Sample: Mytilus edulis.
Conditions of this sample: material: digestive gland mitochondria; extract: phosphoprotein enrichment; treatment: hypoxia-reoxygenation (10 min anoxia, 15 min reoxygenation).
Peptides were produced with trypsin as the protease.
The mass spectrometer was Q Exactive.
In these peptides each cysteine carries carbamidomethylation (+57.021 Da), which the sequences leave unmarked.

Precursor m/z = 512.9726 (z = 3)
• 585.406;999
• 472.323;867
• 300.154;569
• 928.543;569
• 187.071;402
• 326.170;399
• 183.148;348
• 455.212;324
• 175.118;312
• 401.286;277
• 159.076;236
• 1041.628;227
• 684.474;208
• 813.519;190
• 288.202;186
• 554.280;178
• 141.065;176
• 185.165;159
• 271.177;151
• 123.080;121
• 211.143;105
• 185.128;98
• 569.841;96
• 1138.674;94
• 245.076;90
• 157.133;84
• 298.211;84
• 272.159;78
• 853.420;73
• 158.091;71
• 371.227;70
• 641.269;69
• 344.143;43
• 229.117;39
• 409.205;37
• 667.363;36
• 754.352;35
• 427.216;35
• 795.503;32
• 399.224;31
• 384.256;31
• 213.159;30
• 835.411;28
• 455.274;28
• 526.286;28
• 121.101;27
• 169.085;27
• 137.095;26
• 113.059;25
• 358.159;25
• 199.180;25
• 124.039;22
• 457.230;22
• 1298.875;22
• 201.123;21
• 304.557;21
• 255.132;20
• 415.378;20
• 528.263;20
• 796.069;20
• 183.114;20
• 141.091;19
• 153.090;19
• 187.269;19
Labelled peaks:
157.133: int(LA-CO)
158.091: y1-NH3
159.076: a2
175.118: y1
183.148: int(PL-CO)
185.128: int(LA)
185.165: int(LV-CO)
187.071: b2
201.123: int(LD-CO)
211.143: int(PL)
213.159: int(LV)
229.117: int(LD)
245.076: int(DE)
271.177: y2-NH3
272.159: a3
288.202: y2
298.211: int(LAL)
300.154: b3
326.170: int(PLD)
344.143: int(DEV)
358.159: int(LDE)
371.227: a4
384.256: y3-NH3
399.224: b4
401.286: y3
455.212: int(PLDE)
457.230: int(LDEV)
472.323: y4
554.280: int(PLDEV)
569.841: y10++
585.406: y5
667.363: int(PLDEVL)
684.474: y6
795.503: y7-H2O
813.519: y7
835.411: b8-H2O
853.420: b8
928.543: y8
1041.628: y9
1138.674: y10
First choice: GELVPLDEVLALLR
Certainty: 99%
Modifications: none; Formula: C70H121N17O21; Precursor error: +2.4 ppm; Source protein: adenylate kinase (MEDL_5141, A0A8S3Q6C8); Residues: 322-335; Precursor neutral mass: 1535.896 Da; Order taken from the database: G1-E2